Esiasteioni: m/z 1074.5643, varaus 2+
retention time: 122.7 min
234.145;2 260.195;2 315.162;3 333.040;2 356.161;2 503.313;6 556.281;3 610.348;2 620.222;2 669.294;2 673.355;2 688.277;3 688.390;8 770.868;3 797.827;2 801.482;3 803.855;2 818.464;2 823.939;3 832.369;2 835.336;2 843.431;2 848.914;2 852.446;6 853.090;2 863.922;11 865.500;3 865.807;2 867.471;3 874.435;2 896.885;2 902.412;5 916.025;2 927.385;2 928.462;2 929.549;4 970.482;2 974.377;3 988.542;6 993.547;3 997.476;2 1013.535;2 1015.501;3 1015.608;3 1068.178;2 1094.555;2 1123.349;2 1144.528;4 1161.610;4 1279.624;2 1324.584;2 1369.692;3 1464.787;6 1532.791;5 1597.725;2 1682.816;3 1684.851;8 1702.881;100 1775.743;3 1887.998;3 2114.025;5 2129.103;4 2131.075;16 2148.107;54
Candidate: SNLIQQW(kyn)LSQQSDLGVISK 40%; anything else 60%
Peak identities: y(2) 234.145, y(5) 503.313, y(8) 818.464, y(11) 1161.610, y(13) 1464.787, b(3) 315.162, b(7) 874.435, y(15)-H2O 1702.881, y(15)-NH3^2 852.446, b(8)-NH3 970.482, b(15)-H2O 1684.851

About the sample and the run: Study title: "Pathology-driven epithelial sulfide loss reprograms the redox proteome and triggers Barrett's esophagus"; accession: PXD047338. organism=Homo sapiens. Sample conditions: material: esophageal biopsy. Proteins were subjected to digestion with trypsin. The mass spectrometer was timsTOF Pro 2.